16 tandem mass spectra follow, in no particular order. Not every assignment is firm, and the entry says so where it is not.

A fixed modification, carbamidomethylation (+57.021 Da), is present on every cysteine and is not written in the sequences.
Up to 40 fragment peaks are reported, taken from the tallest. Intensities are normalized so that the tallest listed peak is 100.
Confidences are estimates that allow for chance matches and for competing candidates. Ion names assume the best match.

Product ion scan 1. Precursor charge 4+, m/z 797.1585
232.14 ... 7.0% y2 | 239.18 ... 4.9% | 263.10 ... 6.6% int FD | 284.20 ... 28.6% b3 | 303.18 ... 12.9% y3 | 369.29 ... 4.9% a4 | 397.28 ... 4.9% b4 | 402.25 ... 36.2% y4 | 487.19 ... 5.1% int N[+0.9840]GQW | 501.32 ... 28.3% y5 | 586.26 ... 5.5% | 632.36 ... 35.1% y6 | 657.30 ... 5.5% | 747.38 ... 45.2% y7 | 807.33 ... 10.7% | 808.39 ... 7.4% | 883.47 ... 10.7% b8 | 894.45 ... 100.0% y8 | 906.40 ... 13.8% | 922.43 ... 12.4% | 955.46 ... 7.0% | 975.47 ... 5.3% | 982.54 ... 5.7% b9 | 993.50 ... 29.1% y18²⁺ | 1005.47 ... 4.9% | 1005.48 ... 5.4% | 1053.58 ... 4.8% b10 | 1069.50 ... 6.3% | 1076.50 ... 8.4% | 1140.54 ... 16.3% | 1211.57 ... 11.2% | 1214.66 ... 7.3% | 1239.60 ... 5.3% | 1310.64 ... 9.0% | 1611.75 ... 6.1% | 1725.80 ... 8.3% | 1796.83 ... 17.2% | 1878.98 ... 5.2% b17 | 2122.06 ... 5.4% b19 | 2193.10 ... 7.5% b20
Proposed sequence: VALIN[+0.9840]GQWVAFPTHTELENAVFDMVVAGR
Probability correct: 0.90
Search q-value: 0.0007 | Stretches of unproven order: V1-L3, N5-W8, P12-L17, E18-N19, G28-R29

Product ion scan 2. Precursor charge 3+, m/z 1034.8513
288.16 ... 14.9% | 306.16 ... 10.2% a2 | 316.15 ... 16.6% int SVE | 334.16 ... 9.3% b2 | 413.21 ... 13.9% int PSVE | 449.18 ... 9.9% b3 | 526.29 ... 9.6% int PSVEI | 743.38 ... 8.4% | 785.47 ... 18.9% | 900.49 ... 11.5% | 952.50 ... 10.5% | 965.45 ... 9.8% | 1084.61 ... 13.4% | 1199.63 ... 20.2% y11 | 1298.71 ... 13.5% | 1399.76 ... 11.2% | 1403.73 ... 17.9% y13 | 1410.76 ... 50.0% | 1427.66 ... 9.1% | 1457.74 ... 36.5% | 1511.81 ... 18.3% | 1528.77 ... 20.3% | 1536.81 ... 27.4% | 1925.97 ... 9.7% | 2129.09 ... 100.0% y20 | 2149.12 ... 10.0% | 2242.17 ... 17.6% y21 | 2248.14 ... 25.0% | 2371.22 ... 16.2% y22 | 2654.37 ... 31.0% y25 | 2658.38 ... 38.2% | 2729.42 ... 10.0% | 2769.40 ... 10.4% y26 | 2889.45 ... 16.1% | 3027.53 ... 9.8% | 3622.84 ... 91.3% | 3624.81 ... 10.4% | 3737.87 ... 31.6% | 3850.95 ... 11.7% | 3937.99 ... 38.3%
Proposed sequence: FWDPSVEIPAEDVTIGFEQGRPVTIN[+0.9840]GK
Probability correct: 0.75
Lower-ranked matches: none of these [0.25]

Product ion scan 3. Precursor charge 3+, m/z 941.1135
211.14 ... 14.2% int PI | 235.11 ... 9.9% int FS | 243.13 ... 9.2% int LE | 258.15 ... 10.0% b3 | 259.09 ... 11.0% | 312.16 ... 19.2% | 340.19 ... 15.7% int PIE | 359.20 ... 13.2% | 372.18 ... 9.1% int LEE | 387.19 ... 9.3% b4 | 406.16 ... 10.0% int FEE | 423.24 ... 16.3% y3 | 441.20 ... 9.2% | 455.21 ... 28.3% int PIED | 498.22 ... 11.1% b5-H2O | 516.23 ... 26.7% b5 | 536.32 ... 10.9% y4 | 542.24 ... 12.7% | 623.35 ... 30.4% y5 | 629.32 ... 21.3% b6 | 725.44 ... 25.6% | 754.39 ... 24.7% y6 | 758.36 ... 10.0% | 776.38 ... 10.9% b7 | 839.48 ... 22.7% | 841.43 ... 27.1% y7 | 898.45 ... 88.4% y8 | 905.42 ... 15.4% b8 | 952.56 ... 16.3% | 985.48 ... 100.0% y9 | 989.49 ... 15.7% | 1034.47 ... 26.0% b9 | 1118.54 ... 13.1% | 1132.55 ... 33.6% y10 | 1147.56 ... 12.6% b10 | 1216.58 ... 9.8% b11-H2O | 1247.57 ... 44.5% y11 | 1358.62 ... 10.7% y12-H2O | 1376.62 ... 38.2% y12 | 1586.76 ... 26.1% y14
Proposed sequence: SGLEEIFEEISPIEDFSGSMSLTFR isolated at M+1
Probability correct: 0.99
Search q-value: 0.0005 | Stretches of unproven order: S1-L3, P12-I13, T23-R25

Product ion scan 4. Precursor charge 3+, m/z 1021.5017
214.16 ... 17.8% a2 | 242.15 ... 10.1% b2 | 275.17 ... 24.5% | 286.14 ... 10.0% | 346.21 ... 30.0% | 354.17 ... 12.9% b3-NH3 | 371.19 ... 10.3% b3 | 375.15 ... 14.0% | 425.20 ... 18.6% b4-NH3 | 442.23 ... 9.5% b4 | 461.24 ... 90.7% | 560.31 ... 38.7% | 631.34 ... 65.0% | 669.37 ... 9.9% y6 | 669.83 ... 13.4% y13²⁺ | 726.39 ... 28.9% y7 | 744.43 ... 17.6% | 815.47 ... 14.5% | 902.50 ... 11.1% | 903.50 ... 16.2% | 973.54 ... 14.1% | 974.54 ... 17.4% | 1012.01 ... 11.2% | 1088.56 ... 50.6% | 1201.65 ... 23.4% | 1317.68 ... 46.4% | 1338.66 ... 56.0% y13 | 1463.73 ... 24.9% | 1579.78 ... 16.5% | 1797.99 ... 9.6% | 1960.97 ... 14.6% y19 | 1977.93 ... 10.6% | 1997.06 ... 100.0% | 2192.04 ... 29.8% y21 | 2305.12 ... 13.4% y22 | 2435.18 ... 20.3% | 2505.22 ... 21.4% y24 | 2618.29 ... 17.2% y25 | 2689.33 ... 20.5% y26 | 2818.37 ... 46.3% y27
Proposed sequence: QIEALAELCAHALETAPASYGHGPTPAQR isolated at M+3
Probability correct: 0.90
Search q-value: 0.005 | Stretches of unproven order: Q1-I2, A6-E7, C9-A10, H11-A16, P17-H22, P24-R29

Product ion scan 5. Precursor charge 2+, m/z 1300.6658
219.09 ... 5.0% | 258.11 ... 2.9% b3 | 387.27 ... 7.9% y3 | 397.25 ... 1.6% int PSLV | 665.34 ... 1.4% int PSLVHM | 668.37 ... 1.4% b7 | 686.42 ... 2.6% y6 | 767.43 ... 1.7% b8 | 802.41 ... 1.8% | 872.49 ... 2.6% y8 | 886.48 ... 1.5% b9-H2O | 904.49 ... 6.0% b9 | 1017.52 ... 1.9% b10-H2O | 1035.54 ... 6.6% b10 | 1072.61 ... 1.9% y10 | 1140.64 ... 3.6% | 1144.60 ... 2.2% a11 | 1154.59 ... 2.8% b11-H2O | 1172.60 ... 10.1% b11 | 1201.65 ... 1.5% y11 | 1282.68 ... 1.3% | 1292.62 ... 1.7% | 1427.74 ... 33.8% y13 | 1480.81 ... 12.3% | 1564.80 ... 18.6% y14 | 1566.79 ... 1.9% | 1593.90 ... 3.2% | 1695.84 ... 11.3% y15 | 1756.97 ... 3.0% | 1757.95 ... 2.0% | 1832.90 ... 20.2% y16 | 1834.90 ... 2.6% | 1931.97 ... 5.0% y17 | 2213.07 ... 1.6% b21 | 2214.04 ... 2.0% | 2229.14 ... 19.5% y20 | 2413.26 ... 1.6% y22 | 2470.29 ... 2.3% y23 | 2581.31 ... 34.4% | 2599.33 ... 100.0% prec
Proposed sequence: EGALPSLVHMHPEETVGEAIDVLR isolated at M+1
Probability correct: 0.99
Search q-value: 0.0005 | Stretches of unproven order: P5-L7, P12-E13, T15-V16, G17-E18, A19-D21, V22-R24

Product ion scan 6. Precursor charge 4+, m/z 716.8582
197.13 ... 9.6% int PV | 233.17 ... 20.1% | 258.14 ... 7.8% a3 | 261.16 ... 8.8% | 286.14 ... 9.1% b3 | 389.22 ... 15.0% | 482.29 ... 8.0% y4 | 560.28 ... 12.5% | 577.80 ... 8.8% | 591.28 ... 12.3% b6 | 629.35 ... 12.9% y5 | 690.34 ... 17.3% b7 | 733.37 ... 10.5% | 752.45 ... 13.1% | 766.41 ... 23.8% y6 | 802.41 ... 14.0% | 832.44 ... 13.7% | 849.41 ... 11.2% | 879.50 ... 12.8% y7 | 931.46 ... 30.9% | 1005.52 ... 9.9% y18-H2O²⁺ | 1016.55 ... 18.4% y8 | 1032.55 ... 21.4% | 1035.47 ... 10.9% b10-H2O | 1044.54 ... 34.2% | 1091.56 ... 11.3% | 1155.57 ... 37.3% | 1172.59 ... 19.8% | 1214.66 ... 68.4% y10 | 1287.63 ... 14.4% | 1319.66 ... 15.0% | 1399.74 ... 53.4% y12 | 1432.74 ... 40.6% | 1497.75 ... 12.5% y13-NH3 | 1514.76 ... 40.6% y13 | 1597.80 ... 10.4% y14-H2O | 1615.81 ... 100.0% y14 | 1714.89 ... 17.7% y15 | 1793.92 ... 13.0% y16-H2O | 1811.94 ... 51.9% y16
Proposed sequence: VGEFSAVFDTPVTN[+0.9840]GQPTHLHFHVAR
Probability correct: 0.98
Stretches of unproven order: V1-E3, F4-A6, F8-T10, G15-Q16, P17-T18, H23-R26

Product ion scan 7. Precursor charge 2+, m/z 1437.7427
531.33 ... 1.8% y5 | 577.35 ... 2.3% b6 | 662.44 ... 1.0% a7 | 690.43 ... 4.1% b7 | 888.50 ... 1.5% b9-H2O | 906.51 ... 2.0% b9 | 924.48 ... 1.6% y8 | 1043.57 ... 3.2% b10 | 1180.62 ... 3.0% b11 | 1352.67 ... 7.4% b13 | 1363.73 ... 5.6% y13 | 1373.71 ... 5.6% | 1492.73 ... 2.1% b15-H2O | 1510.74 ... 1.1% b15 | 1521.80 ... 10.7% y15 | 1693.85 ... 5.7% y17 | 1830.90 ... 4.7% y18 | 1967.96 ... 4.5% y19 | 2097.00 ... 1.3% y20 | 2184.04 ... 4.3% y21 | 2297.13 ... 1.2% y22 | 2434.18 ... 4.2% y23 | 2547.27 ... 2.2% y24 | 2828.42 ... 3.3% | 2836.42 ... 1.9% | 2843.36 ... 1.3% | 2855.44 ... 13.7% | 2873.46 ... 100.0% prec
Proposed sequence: GGLVLHLSEHHGDGTPGSVVYTELSGVR isolated at M+1
Probability correct: 0.90
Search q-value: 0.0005 | Stretches of unproven order: G1-V4, G12-D13, G14-T15, P16-V20, Y21-E23, L24-R28

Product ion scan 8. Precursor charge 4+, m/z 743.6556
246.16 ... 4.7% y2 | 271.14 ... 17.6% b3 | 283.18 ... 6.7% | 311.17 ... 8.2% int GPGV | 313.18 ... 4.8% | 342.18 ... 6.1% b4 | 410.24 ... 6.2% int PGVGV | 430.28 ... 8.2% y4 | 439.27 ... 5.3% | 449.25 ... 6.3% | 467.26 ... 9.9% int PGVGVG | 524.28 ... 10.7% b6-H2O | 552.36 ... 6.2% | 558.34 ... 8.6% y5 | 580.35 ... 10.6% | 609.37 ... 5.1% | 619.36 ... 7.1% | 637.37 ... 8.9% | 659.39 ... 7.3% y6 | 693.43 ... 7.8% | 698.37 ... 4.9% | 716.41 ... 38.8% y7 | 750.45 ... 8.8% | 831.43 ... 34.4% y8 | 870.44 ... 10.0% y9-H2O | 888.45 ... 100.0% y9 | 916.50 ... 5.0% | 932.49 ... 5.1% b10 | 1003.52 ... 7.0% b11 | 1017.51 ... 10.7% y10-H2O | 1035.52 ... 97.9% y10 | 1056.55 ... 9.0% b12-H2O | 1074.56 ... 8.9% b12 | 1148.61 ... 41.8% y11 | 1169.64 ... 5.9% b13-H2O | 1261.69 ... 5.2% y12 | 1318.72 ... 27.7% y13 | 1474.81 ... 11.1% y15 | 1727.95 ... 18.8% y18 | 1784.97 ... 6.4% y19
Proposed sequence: GNVASIGYGLAAIGPGVGVGIIFGN[+0.9840]GTQALAR
Probability correct: 0.99
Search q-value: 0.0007 | Stretches of unproven order: G1-V3, S5-L10, P15-V17, G18-V19, A29-L30, A31-R32

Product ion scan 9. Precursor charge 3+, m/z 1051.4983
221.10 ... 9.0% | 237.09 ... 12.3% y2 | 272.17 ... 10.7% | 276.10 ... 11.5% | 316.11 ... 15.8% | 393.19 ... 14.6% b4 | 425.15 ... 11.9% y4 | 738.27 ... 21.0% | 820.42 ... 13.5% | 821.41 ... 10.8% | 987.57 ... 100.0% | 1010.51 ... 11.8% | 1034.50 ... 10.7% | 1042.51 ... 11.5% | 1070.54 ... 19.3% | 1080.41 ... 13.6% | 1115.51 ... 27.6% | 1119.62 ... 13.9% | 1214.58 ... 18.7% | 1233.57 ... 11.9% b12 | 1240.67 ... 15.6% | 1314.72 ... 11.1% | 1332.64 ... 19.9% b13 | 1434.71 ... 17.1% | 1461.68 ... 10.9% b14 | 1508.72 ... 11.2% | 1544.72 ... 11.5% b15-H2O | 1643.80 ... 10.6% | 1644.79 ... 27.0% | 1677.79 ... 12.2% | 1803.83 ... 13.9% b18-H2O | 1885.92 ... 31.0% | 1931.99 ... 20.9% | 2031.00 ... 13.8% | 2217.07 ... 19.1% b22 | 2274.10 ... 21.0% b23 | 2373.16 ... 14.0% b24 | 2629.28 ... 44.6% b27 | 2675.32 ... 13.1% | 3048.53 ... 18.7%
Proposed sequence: TPGHPEYGHTVGVETTTGPLGQGVANAVGMAM[+15.9949]
Probability correct: 0.55
Lower-ranked matches: TPGHPEYGHTVGVETTTGPLGQGVANAVGM[+15.9949]AM [0.30]

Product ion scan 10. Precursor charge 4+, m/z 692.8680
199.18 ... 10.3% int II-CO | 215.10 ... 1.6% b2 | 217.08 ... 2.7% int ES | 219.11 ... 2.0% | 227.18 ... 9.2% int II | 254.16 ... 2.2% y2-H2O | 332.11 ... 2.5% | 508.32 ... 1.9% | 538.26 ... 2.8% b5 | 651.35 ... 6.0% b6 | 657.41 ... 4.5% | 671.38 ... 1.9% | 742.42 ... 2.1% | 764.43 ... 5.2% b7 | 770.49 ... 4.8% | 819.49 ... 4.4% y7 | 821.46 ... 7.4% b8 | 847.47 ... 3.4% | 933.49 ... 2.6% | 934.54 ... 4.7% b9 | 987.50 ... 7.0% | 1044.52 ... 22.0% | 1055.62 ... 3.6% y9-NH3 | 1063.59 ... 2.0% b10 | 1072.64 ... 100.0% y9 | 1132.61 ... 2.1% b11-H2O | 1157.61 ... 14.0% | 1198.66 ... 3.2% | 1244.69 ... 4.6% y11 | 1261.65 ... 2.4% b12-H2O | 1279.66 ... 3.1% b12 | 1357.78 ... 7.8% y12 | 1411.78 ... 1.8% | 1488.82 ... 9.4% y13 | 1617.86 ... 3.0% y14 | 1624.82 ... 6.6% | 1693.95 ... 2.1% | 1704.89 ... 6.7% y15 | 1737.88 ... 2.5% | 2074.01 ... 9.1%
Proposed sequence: DVVSHIIGLESEMLGDPRPIHSLPR isolated at M+1
Probability correct: 0.99
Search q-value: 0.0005 | Stretches of unproven order: D1-V2, V3-H5, G15-D16, P17-R18, P19-R25

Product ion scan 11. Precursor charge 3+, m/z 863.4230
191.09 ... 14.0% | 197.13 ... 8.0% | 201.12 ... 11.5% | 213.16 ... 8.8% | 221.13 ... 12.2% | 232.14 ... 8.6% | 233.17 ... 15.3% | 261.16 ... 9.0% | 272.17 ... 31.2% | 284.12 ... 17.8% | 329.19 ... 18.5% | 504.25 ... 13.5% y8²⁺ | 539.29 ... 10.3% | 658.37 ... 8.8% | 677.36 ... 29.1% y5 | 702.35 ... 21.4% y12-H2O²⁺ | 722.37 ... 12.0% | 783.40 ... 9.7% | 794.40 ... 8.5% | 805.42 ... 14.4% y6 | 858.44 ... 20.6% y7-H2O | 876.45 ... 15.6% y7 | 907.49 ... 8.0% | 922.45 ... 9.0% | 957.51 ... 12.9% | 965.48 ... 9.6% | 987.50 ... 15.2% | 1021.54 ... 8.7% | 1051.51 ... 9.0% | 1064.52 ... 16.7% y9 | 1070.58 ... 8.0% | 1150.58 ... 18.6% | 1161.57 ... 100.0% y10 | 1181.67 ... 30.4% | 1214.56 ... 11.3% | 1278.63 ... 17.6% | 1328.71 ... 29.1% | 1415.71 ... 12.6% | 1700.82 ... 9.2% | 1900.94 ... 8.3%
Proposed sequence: AGIAFQFTGQGSPYPGMAQPLYER isolated at M+2
Probability correct: 0.90
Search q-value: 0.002 | Stretches of unproven order: A1-Y14, P20-R24

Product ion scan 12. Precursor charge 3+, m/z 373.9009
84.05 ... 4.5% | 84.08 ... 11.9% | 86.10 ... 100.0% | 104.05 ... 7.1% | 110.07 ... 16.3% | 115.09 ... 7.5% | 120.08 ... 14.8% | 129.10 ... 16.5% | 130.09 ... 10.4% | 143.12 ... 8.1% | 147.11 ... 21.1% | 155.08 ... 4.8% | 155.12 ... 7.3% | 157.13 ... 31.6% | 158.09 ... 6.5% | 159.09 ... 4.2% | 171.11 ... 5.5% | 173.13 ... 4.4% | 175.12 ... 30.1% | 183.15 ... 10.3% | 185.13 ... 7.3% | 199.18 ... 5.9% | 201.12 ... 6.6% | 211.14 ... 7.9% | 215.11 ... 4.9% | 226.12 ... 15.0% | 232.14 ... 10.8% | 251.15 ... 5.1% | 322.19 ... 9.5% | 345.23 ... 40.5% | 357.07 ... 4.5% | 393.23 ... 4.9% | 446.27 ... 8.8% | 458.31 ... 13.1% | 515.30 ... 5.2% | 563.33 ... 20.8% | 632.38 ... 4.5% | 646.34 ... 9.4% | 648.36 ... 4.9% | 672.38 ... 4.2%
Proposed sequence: not identified

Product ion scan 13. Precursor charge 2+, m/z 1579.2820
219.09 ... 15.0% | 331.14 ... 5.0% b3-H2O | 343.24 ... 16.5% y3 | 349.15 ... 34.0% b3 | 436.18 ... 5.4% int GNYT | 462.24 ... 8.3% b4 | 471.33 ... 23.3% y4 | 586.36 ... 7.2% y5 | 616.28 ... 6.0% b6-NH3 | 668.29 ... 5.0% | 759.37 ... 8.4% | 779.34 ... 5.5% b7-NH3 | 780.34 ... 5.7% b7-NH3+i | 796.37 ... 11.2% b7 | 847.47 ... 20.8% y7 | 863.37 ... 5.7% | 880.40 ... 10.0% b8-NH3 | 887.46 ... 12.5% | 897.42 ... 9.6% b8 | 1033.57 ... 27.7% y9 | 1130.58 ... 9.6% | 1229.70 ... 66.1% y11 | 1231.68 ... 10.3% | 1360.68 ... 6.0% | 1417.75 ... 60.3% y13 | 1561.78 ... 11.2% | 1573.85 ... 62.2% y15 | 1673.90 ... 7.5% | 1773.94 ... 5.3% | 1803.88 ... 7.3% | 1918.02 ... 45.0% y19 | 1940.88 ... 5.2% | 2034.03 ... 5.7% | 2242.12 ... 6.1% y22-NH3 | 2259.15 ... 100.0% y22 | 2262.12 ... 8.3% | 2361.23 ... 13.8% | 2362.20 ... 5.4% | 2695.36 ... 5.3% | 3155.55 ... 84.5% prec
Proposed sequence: NSFIGNYTPEDGSTVGVGMPVSVNFDKPVK isolated at M+2
Probability correct: 0.90
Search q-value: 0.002 | Stretches of unproven order: N1-F3, G5-Y7, P9-D11, G12-V15, G16-V17, G18-M19, P20-V21, S22-V23, N24-F25, P28-K30

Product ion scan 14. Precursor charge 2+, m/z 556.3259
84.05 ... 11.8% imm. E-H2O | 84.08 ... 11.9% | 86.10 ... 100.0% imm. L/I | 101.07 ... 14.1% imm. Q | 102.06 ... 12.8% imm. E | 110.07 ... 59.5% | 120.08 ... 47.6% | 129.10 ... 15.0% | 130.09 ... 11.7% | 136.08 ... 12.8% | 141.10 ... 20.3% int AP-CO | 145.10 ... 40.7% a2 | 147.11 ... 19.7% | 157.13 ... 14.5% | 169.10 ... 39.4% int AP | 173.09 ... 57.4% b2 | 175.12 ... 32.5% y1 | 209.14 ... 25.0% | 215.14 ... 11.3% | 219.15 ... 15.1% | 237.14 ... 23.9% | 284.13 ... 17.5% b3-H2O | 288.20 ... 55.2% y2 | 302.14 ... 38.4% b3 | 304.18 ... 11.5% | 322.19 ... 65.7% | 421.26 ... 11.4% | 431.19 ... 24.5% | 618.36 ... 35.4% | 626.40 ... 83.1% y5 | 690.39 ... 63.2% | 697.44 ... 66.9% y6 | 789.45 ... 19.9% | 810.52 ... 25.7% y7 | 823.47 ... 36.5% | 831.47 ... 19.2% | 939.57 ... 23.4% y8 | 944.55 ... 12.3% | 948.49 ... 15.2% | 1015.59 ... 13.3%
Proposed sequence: TAEIAPIQLR
Probability correct: 0.99
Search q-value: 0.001 | Stretches of unproven order: T1-A2, P6-Q8

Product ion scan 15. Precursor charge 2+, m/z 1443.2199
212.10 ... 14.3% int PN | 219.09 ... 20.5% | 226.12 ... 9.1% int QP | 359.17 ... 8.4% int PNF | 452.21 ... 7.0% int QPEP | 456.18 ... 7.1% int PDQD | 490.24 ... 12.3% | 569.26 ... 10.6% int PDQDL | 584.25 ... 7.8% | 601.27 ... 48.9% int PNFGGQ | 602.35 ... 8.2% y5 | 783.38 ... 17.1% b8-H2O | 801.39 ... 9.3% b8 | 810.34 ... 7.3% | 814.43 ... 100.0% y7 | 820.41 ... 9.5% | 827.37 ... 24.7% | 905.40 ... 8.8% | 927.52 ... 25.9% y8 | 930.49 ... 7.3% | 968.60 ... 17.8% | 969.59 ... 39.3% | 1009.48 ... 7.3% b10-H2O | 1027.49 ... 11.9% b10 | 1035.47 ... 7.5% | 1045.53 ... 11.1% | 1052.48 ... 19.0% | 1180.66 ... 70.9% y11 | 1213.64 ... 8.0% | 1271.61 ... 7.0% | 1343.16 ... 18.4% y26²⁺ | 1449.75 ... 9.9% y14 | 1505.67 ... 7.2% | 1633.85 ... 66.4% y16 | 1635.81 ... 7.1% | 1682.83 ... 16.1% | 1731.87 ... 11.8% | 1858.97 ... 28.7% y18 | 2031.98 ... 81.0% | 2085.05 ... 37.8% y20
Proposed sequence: SIPNFGGQPEPQPSGPDGPVLPDQDLVK
Probability correct: 0.90
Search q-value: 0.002 | Stretches of unproven order: S1-I2, P3-Q8, P9-E10, P11-Q12, P13-S14, G15-D17, G18-V20, P22-D23, Q24-K28

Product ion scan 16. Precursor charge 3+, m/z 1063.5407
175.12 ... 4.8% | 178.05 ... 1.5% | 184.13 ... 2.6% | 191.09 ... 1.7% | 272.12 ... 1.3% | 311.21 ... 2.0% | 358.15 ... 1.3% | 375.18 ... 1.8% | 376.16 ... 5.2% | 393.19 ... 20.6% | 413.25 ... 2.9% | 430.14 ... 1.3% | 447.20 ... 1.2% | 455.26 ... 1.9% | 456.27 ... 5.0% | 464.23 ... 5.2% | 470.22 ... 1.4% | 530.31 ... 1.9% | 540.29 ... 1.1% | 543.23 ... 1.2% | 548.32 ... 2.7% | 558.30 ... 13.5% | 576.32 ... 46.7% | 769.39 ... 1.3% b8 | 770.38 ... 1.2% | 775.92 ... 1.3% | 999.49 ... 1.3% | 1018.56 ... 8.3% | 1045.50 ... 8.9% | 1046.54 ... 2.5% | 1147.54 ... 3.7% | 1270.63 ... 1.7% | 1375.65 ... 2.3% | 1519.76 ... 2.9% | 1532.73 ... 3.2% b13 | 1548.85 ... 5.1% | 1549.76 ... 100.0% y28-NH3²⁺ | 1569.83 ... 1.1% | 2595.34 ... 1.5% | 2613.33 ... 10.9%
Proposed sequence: AAHGTLFAQ[+0.9840]YWERLAPLDGAADLLRACAK isolated at M+2
Probability correct: 0.30
Lower-ranked matches: FLEQKEGFCVHFAFSMAAMARTLGIPAR isolated at M+3 [0.20]; AAHGTLFAQYWERLAPLDGAADLLRACAK isolated at M+3 [0.15]; none of these [0.35]

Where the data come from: organism=Streptomyces rimosus subsp. rimosus. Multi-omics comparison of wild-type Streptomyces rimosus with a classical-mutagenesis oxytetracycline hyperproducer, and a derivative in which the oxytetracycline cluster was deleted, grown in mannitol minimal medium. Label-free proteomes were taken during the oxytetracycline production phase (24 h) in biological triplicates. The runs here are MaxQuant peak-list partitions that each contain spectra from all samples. Glass-bead lysis in ammonium bicarbonate, trifluoroethanol, DTT/iodoacetamide, trypsin digestion, SepPak cleanup; nanoLC C18 67 min gradient on Q Exactive Plus, data-dependent top 10 HCD; MaxQuant label-free quantification. Proteins were digested with trypsin. Multiply charged fragments may be listed at their singly charged m/z, since the data were charge-deconvoluted.